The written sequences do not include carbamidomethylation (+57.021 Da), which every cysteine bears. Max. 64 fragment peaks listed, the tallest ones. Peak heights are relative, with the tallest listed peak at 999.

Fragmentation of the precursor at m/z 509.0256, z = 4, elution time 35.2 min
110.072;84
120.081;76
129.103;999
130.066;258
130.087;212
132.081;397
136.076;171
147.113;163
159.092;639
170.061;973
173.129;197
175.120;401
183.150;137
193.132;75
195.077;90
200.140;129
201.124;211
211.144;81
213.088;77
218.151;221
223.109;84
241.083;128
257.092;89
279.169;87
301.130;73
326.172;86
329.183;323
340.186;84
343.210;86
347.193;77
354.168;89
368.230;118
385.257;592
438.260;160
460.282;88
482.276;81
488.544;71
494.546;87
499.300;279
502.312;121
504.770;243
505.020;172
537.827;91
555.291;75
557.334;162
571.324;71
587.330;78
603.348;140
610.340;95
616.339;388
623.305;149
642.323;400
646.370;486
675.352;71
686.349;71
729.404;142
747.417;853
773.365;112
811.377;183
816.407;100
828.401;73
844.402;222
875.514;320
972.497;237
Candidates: {"WSVRPSDMAKKTFNPIR": 0.99}
Modified residues: none
Share of listed intensity explained: 47%
Bonds covered: 11 of 16
From protein: Tyrosine aminotransferase (TAT, P17735)
Taxon: Homo sapiens
Precursor neutral mass: 2032.073 Da
Stretches of unproven order: V3-D7, P15-I16
Fragment annotation:
imm(F)	120.081
imm(W)	159.092
y1	175.120
int PI-CO	183.150
y3 2+	193.132
int AK	200.140
int PI	211.144
int SVR	343.210
y3-NH3	368.230
y3	385.257
y7 2+	438.260
y4-NH3	482.276
y4	499.300
y8 2+	502.312
precursor-NH3 4+	504.770
precursor-NH3 4+ M+1	505.020
y9 2+	537.827
y15 3+	587.330
y10 2+	603.348
y16 3+	616.339
y5	646.370
y6-H2O	729.404
y6	747.417
b7-NH3	811.377
b14-NH3 2+	816.407
b7	828.401
y7	875.514

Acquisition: The sample comes from Homo sapiens. Proteolysis: trypsin. Ion dissociation was performed by HCD.